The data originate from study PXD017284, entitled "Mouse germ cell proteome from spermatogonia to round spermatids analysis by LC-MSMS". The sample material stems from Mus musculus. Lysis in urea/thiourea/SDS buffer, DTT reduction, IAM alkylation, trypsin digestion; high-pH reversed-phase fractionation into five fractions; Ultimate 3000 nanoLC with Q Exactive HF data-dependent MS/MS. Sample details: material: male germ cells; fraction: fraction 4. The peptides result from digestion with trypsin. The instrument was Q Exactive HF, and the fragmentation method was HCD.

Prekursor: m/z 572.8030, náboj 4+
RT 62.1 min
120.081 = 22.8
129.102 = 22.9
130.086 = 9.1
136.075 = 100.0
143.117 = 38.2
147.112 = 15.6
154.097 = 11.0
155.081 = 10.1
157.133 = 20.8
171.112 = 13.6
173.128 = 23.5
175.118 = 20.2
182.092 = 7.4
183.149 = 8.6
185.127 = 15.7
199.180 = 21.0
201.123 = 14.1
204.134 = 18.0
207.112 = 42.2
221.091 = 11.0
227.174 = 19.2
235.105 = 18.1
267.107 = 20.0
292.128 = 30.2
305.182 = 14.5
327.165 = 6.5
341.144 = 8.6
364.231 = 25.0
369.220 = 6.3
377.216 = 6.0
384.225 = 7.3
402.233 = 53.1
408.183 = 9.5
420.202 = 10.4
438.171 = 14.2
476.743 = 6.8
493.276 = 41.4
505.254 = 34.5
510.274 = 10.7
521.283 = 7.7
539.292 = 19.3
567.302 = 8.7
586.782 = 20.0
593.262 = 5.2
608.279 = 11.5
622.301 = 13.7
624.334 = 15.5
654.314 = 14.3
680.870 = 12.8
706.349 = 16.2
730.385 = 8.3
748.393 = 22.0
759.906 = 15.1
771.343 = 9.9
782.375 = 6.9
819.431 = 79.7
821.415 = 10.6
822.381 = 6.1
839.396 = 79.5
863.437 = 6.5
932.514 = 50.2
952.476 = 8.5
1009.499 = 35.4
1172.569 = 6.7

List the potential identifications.
LIHEPSAALLAYGIGQDHPTGK
ID confidence: 99%

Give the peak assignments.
[(129.102, "y_1-H2O"), (130.086, "y_1-NH3"), (136.075, "imm Y"), (143.117, "internal GI-CO"), (147.112, "y_1"), (157.133, "internal AL-CO"), (171.112, "internal GI"), (185.127, "internal AL"), (199.180, "a_2"), (204.134, "y_2"), (207.112, "internal AY-CO"), (221.091, "internal YG"), (227.174, "b_2"), (235.105, "internal AY"), (267.107, "internal HE"), (292.128, "internal AYG"), (305.182, "y_3"), (327.165, "internal PSAA"), (364.231, "b_3"), (384.225, "y_4-H2O"), (402.233, "y_4"), (420.202, "y_8^2"), (438.171, "internal GQDH"), (476.743, "y_9^2"), (493.276, "b_4"), (505.254, "y_10^2"), (521.283, "y_5-H2O"), (539.292, "y_5"), (586.782, "y_11^2"), (622.301, "y_12^2"), (654.314, "y_6"), (730.385, "b_7-H2O"), (748.393, "b_7"), (782.375, "y_7"), (819.431, "b_8"), (839.396, "y_8"), (932.514, "b_9"), (952.476, "y_9"), (1009.499, "y_10"), (1172.569, "y_11")]

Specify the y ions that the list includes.
y1, y2, y3, y4, y5, y6, y7, y8, y9, y10, y11 and y12.

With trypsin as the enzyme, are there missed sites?
Count: 0.

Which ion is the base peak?
m/z 136.075, ion imm Y, the immonium ion of tyrosine.